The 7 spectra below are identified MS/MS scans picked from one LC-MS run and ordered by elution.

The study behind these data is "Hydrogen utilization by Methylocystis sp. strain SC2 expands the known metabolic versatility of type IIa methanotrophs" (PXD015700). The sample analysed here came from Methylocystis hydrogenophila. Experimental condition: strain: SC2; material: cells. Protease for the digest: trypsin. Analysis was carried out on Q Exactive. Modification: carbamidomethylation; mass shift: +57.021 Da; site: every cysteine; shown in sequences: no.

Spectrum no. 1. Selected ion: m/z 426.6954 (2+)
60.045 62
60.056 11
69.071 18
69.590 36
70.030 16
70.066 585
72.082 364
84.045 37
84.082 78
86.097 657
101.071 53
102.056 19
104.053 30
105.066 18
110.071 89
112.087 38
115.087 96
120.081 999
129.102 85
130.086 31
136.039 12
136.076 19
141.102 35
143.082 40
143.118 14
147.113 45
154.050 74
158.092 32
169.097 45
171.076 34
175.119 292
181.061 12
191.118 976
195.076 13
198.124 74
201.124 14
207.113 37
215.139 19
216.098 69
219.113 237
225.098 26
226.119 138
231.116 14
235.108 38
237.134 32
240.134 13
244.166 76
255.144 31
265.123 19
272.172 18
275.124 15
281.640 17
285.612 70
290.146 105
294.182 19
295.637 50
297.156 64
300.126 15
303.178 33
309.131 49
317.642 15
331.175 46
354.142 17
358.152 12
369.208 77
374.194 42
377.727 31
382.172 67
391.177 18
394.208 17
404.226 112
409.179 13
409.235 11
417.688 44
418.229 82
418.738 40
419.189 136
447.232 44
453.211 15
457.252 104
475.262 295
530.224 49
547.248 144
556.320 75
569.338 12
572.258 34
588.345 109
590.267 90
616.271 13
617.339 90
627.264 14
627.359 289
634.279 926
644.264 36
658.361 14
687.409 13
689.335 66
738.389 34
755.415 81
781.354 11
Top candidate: AFSQEDR
Match probability: 99%
Runners-up: none
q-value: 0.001
Labelled peaks:
  175.12 y1
  290.15 y2
  419.19 y3
  547.25 y4
  634.28 y5
  317.64 y5++
  781.35 y6
  391.18 y6++
  219.11 b2
  158.09 y1-NH3
  530.22 y4-NH3
  265.12 y4-H2O++
  616.27 y5-H2O
  309.13 y5-NH3++
  382.17 y6-H2O++
  191.12 a2
  417.69 precursor-H2O++
  207.11 int. FS-CO
  216.10 int. SQ
  235.11 int. FS
  60.05 imm(S)
  84.05 imm(E-H2O)
  101.07 imm(Q)
  102.06 imm(E)
  112.09 imm(R-NH3)
  120.08 imm(F)
Another precursor seems to contribute: VHHSEVIATQR [z=3] - b2 237.13, y2 303.18, b3 374.19, y3 404.23, y4 475.26, y5 588.35, b5 590.27, b6 689.34

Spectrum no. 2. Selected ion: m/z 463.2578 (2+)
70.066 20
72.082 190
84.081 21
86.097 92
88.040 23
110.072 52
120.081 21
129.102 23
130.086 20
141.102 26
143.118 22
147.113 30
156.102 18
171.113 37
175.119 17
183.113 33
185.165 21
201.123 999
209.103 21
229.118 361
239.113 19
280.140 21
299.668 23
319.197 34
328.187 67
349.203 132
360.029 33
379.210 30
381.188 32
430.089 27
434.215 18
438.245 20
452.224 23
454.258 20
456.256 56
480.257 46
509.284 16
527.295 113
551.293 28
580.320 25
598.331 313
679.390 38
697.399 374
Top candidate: DIVAAHTAK
Match probability: 99%
Runners-up: none
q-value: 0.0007
Labelled peaks:
  147.11 y1
  319.20 y3
  456.26 y4
  527.30 y5
  598.33 y6
  299.67 y6++
  697.40 y7
  349.20 y7++
  229.12 b2
  328.19 b3
  129.10 y1-H2O
  130.09 y1-NH3
  438.25 y4-H2O
  509.28 y5-H2O
  580.32 y6-H2O
  679.39 y7-H2O
  88.04 a1
  201.12 a2
  454.26 precursor-H2O++
  143.12 int. VA-CO
  171.11 int. VA
  209.10 int. AH
  239.11 int. HT
  280.14 int. AAH
  379.21 int. VAAH
  381.19 int. AAHT
  72.08 imm(V)
  84.08 imm(K-NH3)
  86.10 imm(L/I)
  110.07 imm(H)

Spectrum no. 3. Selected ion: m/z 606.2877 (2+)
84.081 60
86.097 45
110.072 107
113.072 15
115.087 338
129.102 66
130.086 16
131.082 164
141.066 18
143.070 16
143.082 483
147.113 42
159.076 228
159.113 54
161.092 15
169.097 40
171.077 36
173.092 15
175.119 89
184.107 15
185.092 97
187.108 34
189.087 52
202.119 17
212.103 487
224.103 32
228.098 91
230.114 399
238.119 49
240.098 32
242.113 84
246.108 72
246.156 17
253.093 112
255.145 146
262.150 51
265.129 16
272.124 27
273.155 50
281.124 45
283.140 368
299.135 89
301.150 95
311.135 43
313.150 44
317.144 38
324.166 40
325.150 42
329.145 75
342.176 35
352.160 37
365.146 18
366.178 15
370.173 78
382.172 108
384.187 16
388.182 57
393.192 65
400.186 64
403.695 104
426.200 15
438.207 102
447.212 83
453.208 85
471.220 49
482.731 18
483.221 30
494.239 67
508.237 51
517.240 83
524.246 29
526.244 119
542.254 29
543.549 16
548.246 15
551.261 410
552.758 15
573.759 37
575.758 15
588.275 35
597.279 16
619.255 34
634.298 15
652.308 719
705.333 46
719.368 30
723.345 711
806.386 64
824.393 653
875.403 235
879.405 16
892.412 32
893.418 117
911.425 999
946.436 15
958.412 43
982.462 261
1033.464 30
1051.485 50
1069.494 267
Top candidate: AASASTATGTMSR
Match probability: 99%
Runners-up: none
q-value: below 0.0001
Labelled peaks:
  175.12 y1
  262.15 y2
  393.19 y3
  494.24 y4
  551.26 y5
  652.31 y6
  723.35 y7
  824.39 y8
  911.43 y9
  982.46 y10
  1069.49 y11
  143.08 b2
  230.11 b3
  301.15 b4
  388.18 b5
  634.30 y6-H2O
  705.33 y7-H2O
  806.39 y8-H2O
  403.70 y8-H2O++
  893.42 y9-H2O
  447.21 y9-H2O++
  482.73 y10-H2O++
  483.22 y10-NH3++
  1051.49 y11-H2O
  526.24 y11-H2O++
  212.10 b3-H2O
  283.14 b4-H2O
  370.17 b5-H2O
  471.22 b6-H2O
  542.25 b7-H2O
  115.09 a2
  202.12 a3
  273.16 a4
  597.28 precursor-H2O++
  131.08 int. AS-CO
  141.07 int. AS-H2O
  159.08 int. AS
  161.09 int. ST-CO
  171.08 int. ST-H2O
  173.09 int. TA
  189.09 int. ST
  228.10 int. SAS-H2O
  246.11 int. SAS
  317.14 int. ASAS

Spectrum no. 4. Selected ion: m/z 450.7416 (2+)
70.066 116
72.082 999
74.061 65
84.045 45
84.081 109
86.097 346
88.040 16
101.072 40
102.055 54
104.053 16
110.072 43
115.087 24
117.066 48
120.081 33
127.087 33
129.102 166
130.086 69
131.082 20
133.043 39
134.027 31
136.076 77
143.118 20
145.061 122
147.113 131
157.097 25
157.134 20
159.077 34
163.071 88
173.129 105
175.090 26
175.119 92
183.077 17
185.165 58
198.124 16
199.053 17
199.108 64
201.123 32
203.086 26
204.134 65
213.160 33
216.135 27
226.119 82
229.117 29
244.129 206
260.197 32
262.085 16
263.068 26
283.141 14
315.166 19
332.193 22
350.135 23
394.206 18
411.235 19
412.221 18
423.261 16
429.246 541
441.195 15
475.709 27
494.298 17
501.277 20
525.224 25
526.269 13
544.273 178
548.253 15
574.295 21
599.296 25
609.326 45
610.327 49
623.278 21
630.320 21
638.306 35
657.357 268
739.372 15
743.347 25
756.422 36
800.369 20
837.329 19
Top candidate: SGVLDPQGK
Match probability: 99%
Runners-up: none
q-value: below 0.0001
Source protein: Phosphoribosylformylglycinamidine synthase subunit PurS (purS, A0ABX6EG03)
Labelled peaks:
  147.11 y1
  204.13 y2
  332.19 y3
  429.25 y4
  544.27 y5
  657.36 y6
  756.42 y7
  145.06 b2
  244.13 b3
  129.10 y1-H2O
  130.09 y1-NH3
  315.17 y3-NH3
  411.24 y4-H2O
  412.22 y4-NH3
  226.12 b3-H2O
  117.07 a2
  216.14 a3
  157.10 int. GV
  185.17 int. VL-CO
  201.12 int. LD-CO
  213.16 int. VL
  229.12 int. LD
  283.14 int. PQG
  70.07 imm(P)
  72.08 imm(V)
  84.05 imm(Q-NH3)
  84.08 imm(K-NH3)
  86.10 imm(L/I)
  88.04 imm(D)
  101.07 imm(Q)

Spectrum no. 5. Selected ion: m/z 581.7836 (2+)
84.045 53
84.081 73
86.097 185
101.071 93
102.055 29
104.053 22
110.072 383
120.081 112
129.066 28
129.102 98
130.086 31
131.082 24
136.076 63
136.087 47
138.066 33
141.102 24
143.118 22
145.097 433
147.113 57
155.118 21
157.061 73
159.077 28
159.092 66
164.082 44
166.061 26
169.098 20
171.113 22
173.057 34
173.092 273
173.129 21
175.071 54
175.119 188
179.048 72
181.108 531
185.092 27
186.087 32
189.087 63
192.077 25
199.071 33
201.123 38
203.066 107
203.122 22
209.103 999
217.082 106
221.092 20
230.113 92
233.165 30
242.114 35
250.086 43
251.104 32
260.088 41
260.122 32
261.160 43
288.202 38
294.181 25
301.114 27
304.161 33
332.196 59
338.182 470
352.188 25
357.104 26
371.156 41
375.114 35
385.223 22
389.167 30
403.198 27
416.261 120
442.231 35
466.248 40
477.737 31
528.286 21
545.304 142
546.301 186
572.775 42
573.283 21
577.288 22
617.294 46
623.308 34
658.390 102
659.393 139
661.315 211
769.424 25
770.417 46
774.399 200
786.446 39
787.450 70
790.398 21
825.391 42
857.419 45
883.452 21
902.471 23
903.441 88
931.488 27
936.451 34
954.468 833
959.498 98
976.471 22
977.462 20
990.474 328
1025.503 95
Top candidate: HAPSFAVDYR
Match probability: 99%
Runners-up: none
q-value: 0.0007
Source protein: NAD-dependent epimerase/dehydratase family protein (EHO51_01600, A0A3G8M3F2)
Labelled peaks:
  175.12 y1
  338.18 y2
  857.42 y7
  954.47 y8
  477.74 y8++
  1025.50 y9
  209.10 b2
  825.39 b8
  936.45 y8-H2O
  181.11 a2
  572.78 precursor-H2O++
  141.10 int. AP-CO
  143.12 int. AV-CO
  169.10 int. AP
  171.11 int. AV
  185.09 int. PS
  403.20 int. APSF
  617.29 int. PSFAVD
  110.07 imm(H)
  120.08 imm(F)
  136.08 imm(Y)

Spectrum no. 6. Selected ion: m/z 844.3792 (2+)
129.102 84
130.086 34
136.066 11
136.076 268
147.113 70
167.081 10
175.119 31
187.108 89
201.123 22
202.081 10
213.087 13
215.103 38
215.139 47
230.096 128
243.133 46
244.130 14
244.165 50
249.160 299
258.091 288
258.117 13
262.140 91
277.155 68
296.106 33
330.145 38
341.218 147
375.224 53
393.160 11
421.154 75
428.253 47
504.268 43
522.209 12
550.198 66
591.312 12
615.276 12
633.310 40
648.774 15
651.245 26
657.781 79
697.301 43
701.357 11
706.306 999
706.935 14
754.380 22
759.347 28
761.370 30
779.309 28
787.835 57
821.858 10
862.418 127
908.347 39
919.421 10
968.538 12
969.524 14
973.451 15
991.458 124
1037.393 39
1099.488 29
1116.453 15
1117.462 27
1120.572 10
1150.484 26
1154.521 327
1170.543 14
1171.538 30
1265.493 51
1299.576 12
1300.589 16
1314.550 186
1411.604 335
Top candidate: LYPCYETQEELDK
Match probability: 99%
Runners-up: none
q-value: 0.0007
Source protein: Glutamate--tRNA ligase (gltX, A0ABX6EJR6)
Labelled peaks:
  147.11 y1
  262.14 y2
  375.22 y3
  504.27 y4
  633.31 y5
  761.37 y6
  862.42 y7
  991.46 y8
  1154.52 y9
  1314.55 y10
  657.78 y10++
  1411.60 y11
  706.31 y11++
  787.84 y12++
  277.16 b2
  697.30 b5
  129.10 y1-H2O
  130.09 y1-NH3
  244.13 y2-H2O
  973.45 y8-H2O
  648.77 y10-H2O++
  249.16 a2
  215.14 int. EL-CO
  230.10 int. PC-CO
  243.13 int. EL
  258.09 int. PC
  421.15 int. YPC
  550.20 int. PCYE
  651.25 int. PCYET
  136.08 imm(Y)

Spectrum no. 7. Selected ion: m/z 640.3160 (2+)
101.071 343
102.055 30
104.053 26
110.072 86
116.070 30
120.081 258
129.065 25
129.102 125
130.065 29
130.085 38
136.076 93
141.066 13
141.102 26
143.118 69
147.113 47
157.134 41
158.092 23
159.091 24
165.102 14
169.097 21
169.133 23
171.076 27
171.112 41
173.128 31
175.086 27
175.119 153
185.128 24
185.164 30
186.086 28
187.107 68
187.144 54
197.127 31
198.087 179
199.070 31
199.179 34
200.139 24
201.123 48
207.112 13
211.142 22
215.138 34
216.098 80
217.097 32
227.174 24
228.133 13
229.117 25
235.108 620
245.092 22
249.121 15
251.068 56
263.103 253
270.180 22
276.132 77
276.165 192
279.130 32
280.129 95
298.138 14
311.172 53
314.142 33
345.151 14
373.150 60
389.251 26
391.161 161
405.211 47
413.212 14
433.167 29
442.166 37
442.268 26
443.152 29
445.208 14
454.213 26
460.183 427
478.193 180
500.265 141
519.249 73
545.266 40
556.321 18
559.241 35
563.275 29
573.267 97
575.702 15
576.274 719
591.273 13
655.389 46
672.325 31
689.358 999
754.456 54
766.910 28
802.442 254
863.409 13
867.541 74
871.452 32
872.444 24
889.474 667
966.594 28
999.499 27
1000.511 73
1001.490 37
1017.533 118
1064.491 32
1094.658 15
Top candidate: DFQSIIGNETR
Match probability: 99%
Runners-up: none
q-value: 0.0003
Labelled peaks:
  175.12 y1
  276.17 y2
  405.21 y3
  519.25 y4
  576.27 y5
  689.36 y6
  802.44 y7
  889.47 y8
  1017.53 y9
  263.10 b2
  391.16 b3
  478.19 b4
  591.27 b5
  158.09 y1-NH3
  559.24 y5-NH3
  280.13 y5-NH3++
  672.33 y6-NH3
  872.44 y8-NH3
  1000.51 y9-NH3
  500.27 y9-H2O++
  245.09 b2-H2O
  373.15 b3-H2O
  460.18 b4-H2O
  573.27 b5-H2O
  235.11 a2
  143.12 int. IG-CO
  171.11 int. IG
  173.13 int. SI-CO
  198.09 int. QS-H2O
  199.18 int. II-CO
  201.12 int. SI
  216.10 int. QS
  227.17 int. II
  276.13 int. FQ
  442.27 int. QSII
  101.07 imm(Q)
  102.06 imm(E)
  120.08 imm(F)
Another precursor seems to contribute: GQQVLVVNPIGR [z=2] - b2 186.09, b4 413.21, y5 556.32, y6 655.39, y7 754.46, y8 867.54